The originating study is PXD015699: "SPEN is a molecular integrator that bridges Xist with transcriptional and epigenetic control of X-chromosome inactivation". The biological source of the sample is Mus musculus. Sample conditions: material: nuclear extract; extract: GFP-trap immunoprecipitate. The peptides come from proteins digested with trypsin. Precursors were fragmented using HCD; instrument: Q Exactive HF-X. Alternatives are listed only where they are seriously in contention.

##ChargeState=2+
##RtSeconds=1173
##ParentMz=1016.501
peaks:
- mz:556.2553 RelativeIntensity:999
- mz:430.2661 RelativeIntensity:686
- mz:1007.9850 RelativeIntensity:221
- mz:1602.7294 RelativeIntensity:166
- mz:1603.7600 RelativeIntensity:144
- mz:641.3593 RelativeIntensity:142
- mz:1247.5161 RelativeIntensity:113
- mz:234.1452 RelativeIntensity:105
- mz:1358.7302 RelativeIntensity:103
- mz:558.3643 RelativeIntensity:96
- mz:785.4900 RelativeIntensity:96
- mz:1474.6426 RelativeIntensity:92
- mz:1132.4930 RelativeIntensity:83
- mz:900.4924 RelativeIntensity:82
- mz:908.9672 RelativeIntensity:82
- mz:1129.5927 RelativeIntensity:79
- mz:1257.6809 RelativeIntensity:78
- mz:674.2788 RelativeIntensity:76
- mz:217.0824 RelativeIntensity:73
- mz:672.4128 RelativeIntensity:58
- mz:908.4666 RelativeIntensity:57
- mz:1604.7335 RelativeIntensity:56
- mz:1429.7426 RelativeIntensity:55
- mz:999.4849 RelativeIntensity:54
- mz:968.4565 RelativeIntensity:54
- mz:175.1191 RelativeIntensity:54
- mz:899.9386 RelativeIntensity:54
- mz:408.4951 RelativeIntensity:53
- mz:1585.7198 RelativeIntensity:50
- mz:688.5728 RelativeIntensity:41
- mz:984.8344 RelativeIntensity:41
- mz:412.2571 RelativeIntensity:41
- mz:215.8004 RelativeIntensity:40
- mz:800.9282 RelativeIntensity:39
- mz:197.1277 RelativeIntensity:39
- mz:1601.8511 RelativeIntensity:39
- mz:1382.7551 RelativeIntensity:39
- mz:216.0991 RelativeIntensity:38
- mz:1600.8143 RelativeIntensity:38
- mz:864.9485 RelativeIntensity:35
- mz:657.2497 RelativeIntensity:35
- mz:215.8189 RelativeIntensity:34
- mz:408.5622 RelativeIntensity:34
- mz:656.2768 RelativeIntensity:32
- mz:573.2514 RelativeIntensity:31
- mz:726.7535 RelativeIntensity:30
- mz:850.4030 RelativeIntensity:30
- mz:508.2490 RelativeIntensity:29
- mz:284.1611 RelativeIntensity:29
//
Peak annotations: [(234.1452, "y2"), (430.2661, "y4"), (558.3643, "y5"), (672.4128, "y6"), (785.4900, "y7"), (1129.5927, "y10"), (1257.6809, "y11"), (1358.7302, "y12"), (1429.7426, "y13"), (1600.8143, "y15"), (800.9282, "y15^2"), (864.9485, "y16^2"), (908.4666, "y17^2"), (217.0824, "b2"), (674.2788, "b7"), (1132.4930, "b11"), (1247.5161, "b12"), (1474.6426, "b14"), (1602.7294, "b15"), (850.4030, "b16^2"), (899.9386, "b17^2"), (412.2571, "y4-H2O"), (657.2497, "b7-NH3"), (1585.7198, "b15-NH3"), (1007.9850, "p-NH3^2"), (197.1277, "internal PV"), (216.0991, "internal SQ"), (284.1611, "internal PVS"), (908.9672, "y17^2 13C")]
Candidates, best first:
#1 SESQGNATKNDDLNKPVSK: 99%
Share of listed intensity explained: 58%
Cleavages seen: 14 of 18
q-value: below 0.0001
Taxon: Mus musculus
Neutral mass: 2030.987 Da
Stretches of unproven order: S1-E2, G5-N6, N10-D11, S18-K19